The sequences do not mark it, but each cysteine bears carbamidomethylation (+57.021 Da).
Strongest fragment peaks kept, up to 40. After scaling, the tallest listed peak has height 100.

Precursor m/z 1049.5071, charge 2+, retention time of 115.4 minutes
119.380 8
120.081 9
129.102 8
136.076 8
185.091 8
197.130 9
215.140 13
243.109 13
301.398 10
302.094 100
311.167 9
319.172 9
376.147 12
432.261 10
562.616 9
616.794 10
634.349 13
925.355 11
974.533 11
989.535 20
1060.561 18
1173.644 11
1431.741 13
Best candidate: SPYDGFEELAQQVTTLSGR
Match confidence: 90%
Mods: none | Molecular formula: C91H140N24O33 | Calculated monoisotopic mass: 2097.0015 Da | Explained intensity: 42% | Bond coverage: 8 of 18 | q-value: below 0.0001 | Measured neutral mass: 2097.000 Da | Order not fixed by the main ion series: S1-P2, Y3-F6, Q11-V13, S17-R19
What each peak is: {"319.172": "y3+", "432.261": "y4+", "634.349": "y6+", "989.535": "y9+", "1060.561": "y10+", "1173.644": "y11+", "1431.741": "y13+", "185.091": "b2+", "925.355": "b8+", "376.147": "internal PYD", "120.081": "immonium F", "136.076": "immonium Y"}

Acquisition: The analysed material came from Arabidopsis thaliana. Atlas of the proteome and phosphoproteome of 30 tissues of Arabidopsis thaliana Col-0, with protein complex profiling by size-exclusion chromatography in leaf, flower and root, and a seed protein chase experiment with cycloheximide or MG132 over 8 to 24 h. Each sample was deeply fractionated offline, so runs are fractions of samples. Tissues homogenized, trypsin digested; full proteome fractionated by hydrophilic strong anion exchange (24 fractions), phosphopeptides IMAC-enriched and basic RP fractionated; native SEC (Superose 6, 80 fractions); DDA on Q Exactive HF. Sample conditions: strain: Columbia-0; genotype: wild type. Proteolytic enzyme: trypsin. Mass spectrometer: Q Exactive HF. Fragmentation method: HCD.